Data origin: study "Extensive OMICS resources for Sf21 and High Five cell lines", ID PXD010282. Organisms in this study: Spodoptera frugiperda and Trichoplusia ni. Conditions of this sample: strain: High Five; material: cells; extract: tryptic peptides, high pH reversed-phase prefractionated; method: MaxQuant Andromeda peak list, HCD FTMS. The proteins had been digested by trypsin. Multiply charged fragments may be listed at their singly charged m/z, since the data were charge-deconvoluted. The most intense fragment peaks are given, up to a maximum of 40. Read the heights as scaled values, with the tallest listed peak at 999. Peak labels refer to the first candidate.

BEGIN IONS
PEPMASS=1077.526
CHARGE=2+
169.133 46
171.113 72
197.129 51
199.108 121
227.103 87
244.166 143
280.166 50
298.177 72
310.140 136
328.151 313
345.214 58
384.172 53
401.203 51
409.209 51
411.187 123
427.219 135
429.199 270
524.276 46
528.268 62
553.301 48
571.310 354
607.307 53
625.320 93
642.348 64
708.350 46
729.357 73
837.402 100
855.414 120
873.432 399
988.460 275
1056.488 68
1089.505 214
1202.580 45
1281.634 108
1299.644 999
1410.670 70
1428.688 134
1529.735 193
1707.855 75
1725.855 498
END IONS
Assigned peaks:
m/z 244.17: y2 +PK
m/z 345.21: y3 +T
m/z 571.31: y5 +PE
m/z 642.35: y6 +A
m/z 873.43: y9 +GSS
m/z 988.46: y10 +N[Deamidated]
m/z 1089.51: y11 +T
m/z 1299.64: y13 +PI
m/z 1428.69: y14 +E
m/z 1529.74: y15 +T
m/z 1725.86: y17 +PV
m/z 199.11: b2 +TP
m/z 328.15: b3 +E
m/z 429.20: b4 +T
m/z 625.32: b6 +PV
m/z 855.41: b8 +TE
m/z 1281.63: b12
m/z 553.30: y5-H2O
m/z 1410.67: y14-H2O
m/z 1707.86: y17-H2O
m/z 310.14: b3-H2O
m/z 411.19: b4-H2O
m/z 607.31: b6-H2O
m/z 708.35: b7-H2O
m/z 837.40: b8-H2O
m/z 171.11: a2
m/z 401.20: a4
m/z 169.13: int. PV-CO
m/z 197.13: int. PV
m/z 227.10: int. PE
m/z 280.17: int. TPV-H2O
m/z 298.18: int. TPV
m/z 427.22: int. ETPV
m/z 524.28: int. PETPV
Peptide call: TPETPVTEPITN[Deamidated]GSSAPETPK (near certain, 99%)
Formula: C92H148N22O37 | Theoretical neutral mass: 2153.0376 Da | Intensity explained: 94% | Cleavages seen: 13 of 20 | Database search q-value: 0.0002 | Protein: Uncharacterized protein LOC113497167 isoform X2 (LOC113497167, A0A7E5VVM4) | Species: Trichoplusia ni | Observed mass: 2153.037 Da | Stretches of unproven order: T1-P2, P5-V6, P9-I10, G13-S15, P17-E18, P20-K21